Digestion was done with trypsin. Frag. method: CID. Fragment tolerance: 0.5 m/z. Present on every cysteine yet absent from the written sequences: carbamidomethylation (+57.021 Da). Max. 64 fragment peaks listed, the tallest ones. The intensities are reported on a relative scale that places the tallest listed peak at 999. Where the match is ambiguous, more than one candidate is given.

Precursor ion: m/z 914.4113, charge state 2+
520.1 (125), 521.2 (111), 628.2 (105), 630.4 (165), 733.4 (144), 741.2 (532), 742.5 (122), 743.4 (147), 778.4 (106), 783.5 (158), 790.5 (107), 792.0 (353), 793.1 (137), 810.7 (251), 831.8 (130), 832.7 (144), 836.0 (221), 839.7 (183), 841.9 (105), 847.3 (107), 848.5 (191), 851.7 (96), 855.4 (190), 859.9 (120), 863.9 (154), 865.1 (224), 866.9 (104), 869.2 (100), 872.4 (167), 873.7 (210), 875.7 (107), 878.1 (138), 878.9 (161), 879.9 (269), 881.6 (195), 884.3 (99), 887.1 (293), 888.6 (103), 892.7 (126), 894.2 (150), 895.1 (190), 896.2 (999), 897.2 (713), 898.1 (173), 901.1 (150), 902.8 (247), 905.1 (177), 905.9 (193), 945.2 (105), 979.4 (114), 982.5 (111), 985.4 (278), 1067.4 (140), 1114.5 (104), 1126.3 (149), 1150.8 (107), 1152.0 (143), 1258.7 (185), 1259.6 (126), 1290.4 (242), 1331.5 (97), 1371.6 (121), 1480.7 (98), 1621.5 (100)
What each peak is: 628.2 y6, 743.4 y7, 792.0 b15^2, 855.4 y8-NH3, 872.4 y8, 985.4 y9, 1067.4 b10-H2O, 1114.5 y10, 1331.5 b12, 1371.6 y12
Plausible peptides:
1) SAGQLEQEIEDMGGHLN (almost certain)
Modifications: none; Monoisotopic mass: 1826.8105 Da; Precursor error: -1.3 ppm; Bond coverage: 8 of 16; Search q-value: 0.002; Neutral mass: 1826.808 Da